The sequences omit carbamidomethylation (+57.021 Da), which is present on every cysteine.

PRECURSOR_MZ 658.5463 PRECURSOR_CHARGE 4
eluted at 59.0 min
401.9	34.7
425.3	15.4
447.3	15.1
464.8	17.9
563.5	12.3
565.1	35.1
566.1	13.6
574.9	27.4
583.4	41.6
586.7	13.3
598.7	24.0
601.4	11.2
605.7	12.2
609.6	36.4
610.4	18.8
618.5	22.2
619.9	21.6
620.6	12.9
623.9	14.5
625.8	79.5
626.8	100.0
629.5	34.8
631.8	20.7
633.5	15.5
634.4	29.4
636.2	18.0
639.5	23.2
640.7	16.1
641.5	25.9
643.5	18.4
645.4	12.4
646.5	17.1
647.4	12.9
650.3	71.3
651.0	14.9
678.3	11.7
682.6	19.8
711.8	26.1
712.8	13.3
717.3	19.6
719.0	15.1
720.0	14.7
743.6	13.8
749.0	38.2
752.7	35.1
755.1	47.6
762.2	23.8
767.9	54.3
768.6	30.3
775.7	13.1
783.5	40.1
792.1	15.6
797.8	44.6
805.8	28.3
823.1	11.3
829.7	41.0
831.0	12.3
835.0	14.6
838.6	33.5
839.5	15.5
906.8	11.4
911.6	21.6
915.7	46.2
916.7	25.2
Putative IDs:
1. [+27.9949]-VNKECCHGDLLECADDRAELAK | 65%
Peaks accounted for: 401.9: y7++; 639.5: y11++; 752.7: y13++; 767.9: b19+++; 838.6: y15++; 915.7: b15++

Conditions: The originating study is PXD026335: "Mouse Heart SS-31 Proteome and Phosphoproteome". Organism: Mus musculus. The protease here was trypsin. The peptide ions were fragmented by CID. Fragments were measured at unit resolution, so match them within 0.5 m/z.